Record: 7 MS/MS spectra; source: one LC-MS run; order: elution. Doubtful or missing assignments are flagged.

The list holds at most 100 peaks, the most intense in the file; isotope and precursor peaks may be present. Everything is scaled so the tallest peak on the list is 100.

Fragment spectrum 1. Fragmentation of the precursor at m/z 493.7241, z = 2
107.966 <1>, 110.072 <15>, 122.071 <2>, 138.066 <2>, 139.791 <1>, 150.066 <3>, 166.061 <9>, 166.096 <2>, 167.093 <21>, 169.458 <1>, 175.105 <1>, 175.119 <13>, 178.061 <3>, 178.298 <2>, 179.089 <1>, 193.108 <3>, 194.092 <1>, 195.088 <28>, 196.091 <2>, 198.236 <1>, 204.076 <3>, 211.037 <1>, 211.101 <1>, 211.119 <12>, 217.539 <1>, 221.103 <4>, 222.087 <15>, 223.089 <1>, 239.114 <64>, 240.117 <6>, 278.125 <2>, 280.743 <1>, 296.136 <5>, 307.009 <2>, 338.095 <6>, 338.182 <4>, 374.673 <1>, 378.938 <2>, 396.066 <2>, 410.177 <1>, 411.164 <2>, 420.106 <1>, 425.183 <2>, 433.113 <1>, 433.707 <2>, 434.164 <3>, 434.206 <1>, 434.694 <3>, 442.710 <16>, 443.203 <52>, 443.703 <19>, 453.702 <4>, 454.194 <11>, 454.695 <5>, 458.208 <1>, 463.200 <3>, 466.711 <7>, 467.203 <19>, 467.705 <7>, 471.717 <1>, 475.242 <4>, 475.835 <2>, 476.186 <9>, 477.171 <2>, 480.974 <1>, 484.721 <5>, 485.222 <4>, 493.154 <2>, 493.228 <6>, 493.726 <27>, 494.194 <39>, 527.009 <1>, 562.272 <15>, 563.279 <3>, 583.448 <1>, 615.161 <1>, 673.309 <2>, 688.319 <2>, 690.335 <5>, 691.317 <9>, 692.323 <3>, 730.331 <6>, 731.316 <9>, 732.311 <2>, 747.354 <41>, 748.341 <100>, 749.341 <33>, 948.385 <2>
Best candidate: THGQ[Deamidated]SHYR (very strong)
Fragment assignments:
y(1): 175.12
y(2): 338.18
y(3): 475.24
y(4): 562.27
y(5): 691.32
y(6): 748.34
y(6)^2: 374.67
y(7)^2: 443.20
b(2): 239.11
b(3): 296.14
b(4): 425.18
y(5)-H2O: 673.31
y(6)-H2O: 730.33
y(6)-NH3: 731.32
y(7)-NH3^2: 434.69
b(2)-H2O: 221.10
b(3)-H2O: 278.13
a(2): 211.12
prec-H2O^2: 484.72
prec^2: 493.73
int(HG-CO): 167.09
int(HG): 195.09
int(HGQ[Deamidated]S): 411.16
immonium H: 110.07
int(HG) M+1: 196.09
b(2) M+1: 240.12
y(7)^2 M+1: 443.70
prec-H2O^2 M+1: 485.22
y(4) M+1: 563.28
y(5) M+1: 692.32
y(6) M+1: 749.34

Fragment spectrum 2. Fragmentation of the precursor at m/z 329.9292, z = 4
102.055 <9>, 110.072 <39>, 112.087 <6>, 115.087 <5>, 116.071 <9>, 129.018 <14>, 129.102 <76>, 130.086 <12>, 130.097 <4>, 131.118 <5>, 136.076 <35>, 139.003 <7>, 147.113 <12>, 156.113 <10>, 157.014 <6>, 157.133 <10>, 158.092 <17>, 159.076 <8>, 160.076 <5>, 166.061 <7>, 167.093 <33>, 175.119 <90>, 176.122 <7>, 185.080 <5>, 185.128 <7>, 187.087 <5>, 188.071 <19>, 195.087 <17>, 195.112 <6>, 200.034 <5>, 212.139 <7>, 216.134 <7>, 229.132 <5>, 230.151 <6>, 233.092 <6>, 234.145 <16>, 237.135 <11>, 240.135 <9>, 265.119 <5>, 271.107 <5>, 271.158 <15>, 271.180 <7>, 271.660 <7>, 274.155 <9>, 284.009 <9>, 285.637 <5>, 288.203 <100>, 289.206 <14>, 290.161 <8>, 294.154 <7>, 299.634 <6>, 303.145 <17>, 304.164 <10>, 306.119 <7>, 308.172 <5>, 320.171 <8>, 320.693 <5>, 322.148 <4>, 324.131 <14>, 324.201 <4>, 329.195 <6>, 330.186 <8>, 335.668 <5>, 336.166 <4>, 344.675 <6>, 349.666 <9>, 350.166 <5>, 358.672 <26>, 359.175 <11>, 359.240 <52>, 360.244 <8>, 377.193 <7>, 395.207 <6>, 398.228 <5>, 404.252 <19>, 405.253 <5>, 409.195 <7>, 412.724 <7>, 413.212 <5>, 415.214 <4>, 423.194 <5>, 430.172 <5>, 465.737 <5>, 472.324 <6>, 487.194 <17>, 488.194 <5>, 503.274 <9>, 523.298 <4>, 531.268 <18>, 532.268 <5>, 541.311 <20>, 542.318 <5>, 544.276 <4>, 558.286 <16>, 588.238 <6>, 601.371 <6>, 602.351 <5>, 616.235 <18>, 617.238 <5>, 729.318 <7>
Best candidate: TKYEH[Carbamidomethyl]ELALR (weak); or TKYE[Carbamidomethyl]HELALR (very weak)
Fragment assignments (top candidate):
y(1): 175.12
y(2): 288.20
y(3): 359.24
y(4): 472.32
y(5): 601.37
y(6)^2: 398.23
y(8)^2: 544.28
b(2): 230.15
b(5)^2: 358.67
b(6)^2: 423.19
y(1)-NH3: 158.09
y(2)-NH3: 271.18
b(2)-H2O: 212.14
b(5)-H2O^2: 349.67
int(YEH[Carbamidomethyl]): 487.19
int(YEH[Carbamidomethyl]E): 616.24
immonium E: 102.06
immonium H: 110.07
immonium R-NH3: 112.09
immonium Y: 136.08
y(1) M+1: 176.12
y(2) M+1: 289.21
b(5)-H2O^2 M+1: 350.17
b(5)^2 M+1: 359.18
y(3) M+1: 360.24
int(YEH[Carbamidomethyl]) M+1: 488.19
int(YEH[Carbamidomethyl]E) M+1: 617.24

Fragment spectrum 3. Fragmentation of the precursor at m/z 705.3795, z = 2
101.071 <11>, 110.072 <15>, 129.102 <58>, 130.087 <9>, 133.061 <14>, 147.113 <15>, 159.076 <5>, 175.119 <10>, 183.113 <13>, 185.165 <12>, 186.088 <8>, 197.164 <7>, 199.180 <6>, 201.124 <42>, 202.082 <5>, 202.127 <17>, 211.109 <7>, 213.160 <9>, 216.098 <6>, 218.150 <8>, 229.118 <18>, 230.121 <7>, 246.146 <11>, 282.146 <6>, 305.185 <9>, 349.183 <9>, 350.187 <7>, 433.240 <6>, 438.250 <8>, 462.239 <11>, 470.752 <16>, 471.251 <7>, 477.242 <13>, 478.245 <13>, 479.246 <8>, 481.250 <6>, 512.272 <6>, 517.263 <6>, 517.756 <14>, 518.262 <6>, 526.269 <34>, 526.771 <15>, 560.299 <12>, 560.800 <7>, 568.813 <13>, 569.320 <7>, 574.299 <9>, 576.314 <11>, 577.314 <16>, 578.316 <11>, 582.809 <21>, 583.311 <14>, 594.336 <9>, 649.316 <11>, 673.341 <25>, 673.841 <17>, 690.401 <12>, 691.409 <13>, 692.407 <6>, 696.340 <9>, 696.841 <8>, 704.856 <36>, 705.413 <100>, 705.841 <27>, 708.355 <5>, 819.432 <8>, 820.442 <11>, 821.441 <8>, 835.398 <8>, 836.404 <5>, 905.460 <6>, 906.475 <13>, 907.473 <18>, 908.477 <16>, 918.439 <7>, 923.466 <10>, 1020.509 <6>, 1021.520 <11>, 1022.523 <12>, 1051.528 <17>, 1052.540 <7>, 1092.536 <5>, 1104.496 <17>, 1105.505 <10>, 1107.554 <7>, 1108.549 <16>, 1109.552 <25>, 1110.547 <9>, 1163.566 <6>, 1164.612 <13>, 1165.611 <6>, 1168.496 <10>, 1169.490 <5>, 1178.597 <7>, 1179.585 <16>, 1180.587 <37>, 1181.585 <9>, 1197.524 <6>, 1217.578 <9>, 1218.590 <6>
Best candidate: SKQHLGGSQQLLN (very strong)
Fragment assignments:
y(1): 133.06
y(2): 246.15
b(4): 481.25
b(5): 594.34
b(9): 923.47
b(9)^2: 462.24
b(10): 1051.53
b(10)^2: 526.27
b(11): 1164.61
b(11)^2: 582.81
y(2)-NH3: 229.12
b(5)-NH3: 577.31
b(9)-H2O: 905.46
b(10)-H2O^2: 517.26
b(10)-NH3^2: 517.76
b(11)-NH3^2: 574.30
int(GGS): 202.08
immonium Q: 101.07
immonium H: 110.07
y(2)-NH3 M+1: 230.12
b(10)-NH3^2 M+1: 518.26
b(10)^2 M+1: 526.77
b(5)-NH3 M+1: 578.32
b(11)^2 M+1: 583.31
b(10) M+1: 1052.54
b(11) M+1: 1165.61

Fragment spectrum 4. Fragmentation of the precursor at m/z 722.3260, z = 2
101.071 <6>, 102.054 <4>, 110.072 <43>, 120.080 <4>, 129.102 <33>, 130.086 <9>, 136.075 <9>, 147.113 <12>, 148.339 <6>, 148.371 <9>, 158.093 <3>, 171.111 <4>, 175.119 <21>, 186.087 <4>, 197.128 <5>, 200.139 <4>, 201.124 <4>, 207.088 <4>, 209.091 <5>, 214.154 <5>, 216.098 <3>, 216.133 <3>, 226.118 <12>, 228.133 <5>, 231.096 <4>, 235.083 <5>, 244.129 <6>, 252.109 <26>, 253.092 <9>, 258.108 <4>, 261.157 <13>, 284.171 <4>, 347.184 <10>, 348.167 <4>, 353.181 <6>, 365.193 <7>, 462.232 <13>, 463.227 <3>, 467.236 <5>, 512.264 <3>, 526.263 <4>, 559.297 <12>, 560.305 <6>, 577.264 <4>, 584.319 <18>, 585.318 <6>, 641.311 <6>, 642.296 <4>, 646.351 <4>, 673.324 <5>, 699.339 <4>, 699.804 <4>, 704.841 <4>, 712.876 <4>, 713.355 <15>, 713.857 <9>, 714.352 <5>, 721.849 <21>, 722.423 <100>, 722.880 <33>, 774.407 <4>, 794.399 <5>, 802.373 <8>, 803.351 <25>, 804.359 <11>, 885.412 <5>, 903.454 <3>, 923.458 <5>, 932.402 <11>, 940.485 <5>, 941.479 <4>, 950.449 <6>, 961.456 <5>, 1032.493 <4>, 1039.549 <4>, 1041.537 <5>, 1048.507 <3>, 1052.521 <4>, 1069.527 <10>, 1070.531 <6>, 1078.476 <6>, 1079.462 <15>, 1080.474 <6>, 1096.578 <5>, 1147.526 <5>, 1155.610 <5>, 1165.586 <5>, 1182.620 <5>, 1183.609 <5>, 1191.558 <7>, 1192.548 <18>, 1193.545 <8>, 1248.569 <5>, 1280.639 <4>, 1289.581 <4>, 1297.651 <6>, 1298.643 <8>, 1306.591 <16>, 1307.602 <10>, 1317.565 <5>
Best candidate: HNLFEPEDTGQ[Deamidated]R (strong)
Fragment assignments:
y(1): 175.12
y(4): 462.23
y(5): 577.26
y(7): 803.35
y(8): 932.40
y(9): 1079.46
y(10): 1192.55
y(11): 1306.59
b(2): 252.11
b(3): 365.19
b(4): 512.26
b(5): 641.31
y(1)-NH3: 158.09
y(11)-NH3: 1289.58
b(2)-NH3: 235.08
b(3)-H2O: 347.18
b(3)-NH3: 348.17
immonium E: 102.05
immonium H: 110.07
immonium F: 120.08
y(7) M+1: 804.36
y(9) M+1: 1080.47
y(10) M+1: 1193.55
y(11) M+1: 1307.60

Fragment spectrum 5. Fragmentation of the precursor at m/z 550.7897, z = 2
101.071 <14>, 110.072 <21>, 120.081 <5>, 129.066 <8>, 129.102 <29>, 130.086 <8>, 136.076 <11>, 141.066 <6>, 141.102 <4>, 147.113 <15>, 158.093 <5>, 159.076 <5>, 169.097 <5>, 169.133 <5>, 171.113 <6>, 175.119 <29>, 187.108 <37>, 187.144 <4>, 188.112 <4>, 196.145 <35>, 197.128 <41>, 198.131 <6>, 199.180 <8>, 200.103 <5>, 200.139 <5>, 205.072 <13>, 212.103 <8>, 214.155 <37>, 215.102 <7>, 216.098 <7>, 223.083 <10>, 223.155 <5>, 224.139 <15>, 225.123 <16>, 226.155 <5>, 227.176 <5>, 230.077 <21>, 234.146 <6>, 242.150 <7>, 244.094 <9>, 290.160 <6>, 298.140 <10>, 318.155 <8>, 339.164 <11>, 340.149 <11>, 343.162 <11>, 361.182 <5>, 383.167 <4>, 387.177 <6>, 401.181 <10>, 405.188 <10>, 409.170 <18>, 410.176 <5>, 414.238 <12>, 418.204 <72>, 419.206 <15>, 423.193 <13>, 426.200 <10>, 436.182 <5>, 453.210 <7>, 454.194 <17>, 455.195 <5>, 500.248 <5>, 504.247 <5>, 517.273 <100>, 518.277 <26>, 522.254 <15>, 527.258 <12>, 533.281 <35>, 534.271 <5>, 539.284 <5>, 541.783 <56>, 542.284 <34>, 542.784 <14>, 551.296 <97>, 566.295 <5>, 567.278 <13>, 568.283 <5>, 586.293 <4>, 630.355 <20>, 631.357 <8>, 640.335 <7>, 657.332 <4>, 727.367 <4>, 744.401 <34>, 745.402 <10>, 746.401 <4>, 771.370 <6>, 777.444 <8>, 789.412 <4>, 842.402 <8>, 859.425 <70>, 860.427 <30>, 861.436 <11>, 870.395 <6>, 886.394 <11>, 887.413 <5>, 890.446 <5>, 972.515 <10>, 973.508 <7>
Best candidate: QLDNIVGE[Carbamidomethyl]R (strong)
Fragment assignments:
y(1): 175.12
y(2): 361.18
y(3): 418.20
y(4): 517.27
y(5): 630.36
y(6): 744.40
y(7): 859.43
y(8): 972.52
b(2): 242.15
y(1)-NH3: 158.09
y(3)-NH3: 401.18
y(4)-NH3: 500.25
y(6)-NH3: 727.37
y(7)-NH3: 842.40
b(2)-H2O: 224.14
b(2)-NH3: 225.12
b(3)-H2O: 339.16
b(3)-NH3: 340.15
b(4)-H2O: 453.21
b(4)-NH3: 454.19
b(5)-H2O: 566.30
b(5)-NH3: 567.28
a(1): 101.07
a(2): 214.16
prec-H2O^2: 541.78
int(GE[Carbamidomethyl]-CO): 216.10
int(DN): 230.08
int(GE[Carbamidomethyl]): 244.09
int(LDN): 343.16
y(3) M+1: 419.21
b(4)-NH3 M+1: 455.20
y(4) M+1: 518.28
prec-H2O^2 M+1: 542.28
prec-H2O^2 M+2: 542.78
b(5)-NH3 M+1: 568.28
y(5) M+1: 631.36
y(6) M+1: 745.40
y(6) M+2: 746.40
y(7) M+1: 860.43
y(7) M+2: 861.44

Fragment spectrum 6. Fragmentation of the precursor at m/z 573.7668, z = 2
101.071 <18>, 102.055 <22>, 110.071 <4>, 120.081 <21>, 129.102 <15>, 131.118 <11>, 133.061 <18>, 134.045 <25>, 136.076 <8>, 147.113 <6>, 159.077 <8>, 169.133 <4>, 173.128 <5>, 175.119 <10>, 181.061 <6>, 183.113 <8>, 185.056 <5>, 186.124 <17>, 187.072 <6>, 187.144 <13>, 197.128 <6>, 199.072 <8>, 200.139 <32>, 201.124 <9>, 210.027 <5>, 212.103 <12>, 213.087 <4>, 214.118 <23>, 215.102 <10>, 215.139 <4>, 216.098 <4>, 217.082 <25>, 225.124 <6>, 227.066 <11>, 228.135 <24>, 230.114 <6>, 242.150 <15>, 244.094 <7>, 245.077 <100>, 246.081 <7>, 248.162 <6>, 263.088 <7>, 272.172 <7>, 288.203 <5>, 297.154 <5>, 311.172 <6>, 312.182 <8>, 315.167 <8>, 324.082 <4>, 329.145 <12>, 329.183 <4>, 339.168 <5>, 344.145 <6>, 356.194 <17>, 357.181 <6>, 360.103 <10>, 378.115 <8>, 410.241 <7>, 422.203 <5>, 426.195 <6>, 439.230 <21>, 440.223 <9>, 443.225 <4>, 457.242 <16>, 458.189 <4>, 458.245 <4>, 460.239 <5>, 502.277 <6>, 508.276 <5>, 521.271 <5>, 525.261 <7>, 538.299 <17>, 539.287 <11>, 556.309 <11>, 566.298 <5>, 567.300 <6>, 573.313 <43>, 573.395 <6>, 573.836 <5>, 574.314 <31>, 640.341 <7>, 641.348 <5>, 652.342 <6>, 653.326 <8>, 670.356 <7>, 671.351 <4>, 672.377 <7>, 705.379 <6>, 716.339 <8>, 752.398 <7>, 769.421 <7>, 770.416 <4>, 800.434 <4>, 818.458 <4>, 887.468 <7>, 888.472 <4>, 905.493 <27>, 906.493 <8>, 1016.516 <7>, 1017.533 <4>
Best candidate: NLQTVNVDEN[Deamidated] (very strong)
Fragment assignments:
y(1): 134.05
y(2): 263.09
y(3): 378.12
b(2): 228.14
b(3): 356.19
b(4): 457.24
b(5): 556.31
b(6): 670.36
b(7): 769.42
y(2)-H2O: 245.08
y(3)-H2O: 360.10
b(3)-NH3: 339.17
b(4)-H2O: 439.23
b(5)-H2O: 538.30
b(5)-NH3: 539.29
b(6)-H2O: 652.34
b(6)-NH3: 653.33
b(7)-NH3: 752.40
a(2): 200.14
int(TVN-H2O): 297.15
int(QTV-H2O): 311.17
int(TVN): 315.17
int(NVD): 329.15
int(QTV): 329.18
int(VDE): 344.15
int(QTVN): 443.23
int(NVDE): 458.19
immonium Q: 101.07
immonium E: 102.06
y(2)-H2O M+1: 246.08
b(4) M+1: 458.25

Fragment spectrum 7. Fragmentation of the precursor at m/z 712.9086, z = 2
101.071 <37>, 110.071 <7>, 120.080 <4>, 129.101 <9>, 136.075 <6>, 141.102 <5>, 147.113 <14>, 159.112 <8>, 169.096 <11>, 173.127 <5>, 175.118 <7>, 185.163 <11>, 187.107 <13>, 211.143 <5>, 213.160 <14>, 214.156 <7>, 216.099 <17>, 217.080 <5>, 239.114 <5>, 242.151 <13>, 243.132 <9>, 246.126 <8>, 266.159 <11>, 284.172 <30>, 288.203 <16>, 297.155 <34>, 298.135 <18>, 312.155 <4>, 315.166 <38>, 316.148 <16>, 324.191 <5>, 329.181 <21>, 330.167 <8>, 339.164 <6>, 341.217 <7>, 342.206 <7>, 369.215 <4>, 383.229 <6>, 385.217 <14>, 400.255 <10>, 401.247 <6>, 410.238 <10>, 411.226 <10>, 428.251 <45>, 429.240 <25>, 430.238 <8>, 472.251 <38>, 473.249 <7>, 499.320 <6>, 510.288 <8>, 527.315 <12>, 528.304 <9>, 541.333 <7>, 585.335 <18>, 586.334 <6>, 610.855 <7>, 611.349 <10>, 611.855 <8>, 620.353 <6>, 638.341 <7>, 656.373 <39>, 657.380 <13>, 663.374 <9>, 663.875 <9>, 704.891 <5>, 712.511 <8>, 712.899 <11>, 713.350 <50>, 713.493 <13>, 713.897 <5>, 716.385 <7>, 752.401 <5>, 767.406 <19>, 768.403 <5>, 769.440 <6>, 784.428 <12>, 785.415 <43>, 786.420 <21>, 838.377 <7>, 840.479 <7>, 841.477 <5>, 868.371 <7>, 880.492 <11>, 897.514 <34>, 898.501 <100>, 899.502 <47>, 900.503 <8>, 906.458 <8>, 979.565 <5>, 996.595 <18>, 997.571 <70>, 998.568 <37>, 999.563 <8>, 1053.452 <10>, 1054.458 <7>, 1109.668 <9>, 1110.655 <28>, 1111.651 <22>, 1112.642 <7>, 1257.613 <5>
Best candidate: VSQLVLQ[Deamidated]AISTHK (very strong)
Fragment assignments:
y(1): 147.11
y(2): 284.17
y(3): 385.22
y(4): 472.25
y(5): 585.34
y(6): 656.37
y(7): 785.42
y(8): 898.50
y(9): 997.57
y(10): 1110.66
y(12)^2: 663.37
b(2): 187.11
b(3): 315.17
b(4): 428.25
b(5): 527.32
b(7): 769.44
b(8): 840.48
y(1)-H2O: 129.10
y(2)-H2O: 266.16
y(7)-H2O: 767.41
y(8)-H2O: 880.49
y(9)-H2O: 979.57
y(11)-H2O^2: 610.86
y(11)-NH3^2: 611.35
b(2)-H2O: 169.10
b(3)-H2O: 297.16
b(3)-NH3: 298.14
b(4)-H2O: 410.24
b(4)-NH3: 411.23
b(5)-NH3: 510.29
a(2): 159.11
a(4): 400.26
int(LV-CO): 185.16
int(LV): 213.16
int(QL-CO): 214.16
int(SQ): 216.10
int(TH): 239.11
int(QL): 242.15
int(LQ[Deamidated]): 243.13
int(SQL): 329.18
int(QLV): 341.22
immonium Q: 101.07
immonium H: 110.07
y(4) M+1: 473.25
y(5) M+1: 586.33
y(11)-NH3^2 M+1: 611.86
y(6) M+1: 657.38
y(12)^2 M+1: 663.88
y(7)-H2O M+1: 768.40
y(7) M+1: 786.42
b(8) M+1: 841.48
y(8) M+1: 899.50
y(8) M+2: 900.50
y(9) M+1: 998.57
y(9) M+2: 999.56
y(10) M+1: 1111.65

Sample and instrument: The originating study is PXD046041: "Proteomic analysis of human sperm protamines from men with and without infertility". The sample originates from Homo sapiens. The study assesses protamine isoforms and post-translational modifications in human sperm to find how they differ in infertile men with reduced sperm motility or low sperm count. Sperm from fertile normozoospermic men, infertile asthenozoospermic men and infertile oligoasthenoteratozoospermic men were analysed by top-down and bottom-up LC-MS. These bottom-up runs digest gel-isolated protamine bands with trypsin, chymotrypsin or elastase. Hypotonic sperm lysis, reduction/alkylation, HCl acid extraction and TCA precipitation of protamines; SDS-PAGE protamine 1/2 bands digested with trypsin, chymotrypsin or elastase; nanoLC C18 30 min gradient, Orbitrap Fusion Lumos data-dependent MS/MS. Sample conditions: material: sperm; extract: acid-extracted protamines, gel bands of protamine 1 and 2. The digestion used trypsin. The experiment used Orbitrap Fusion Lumos as its mass spectrometer.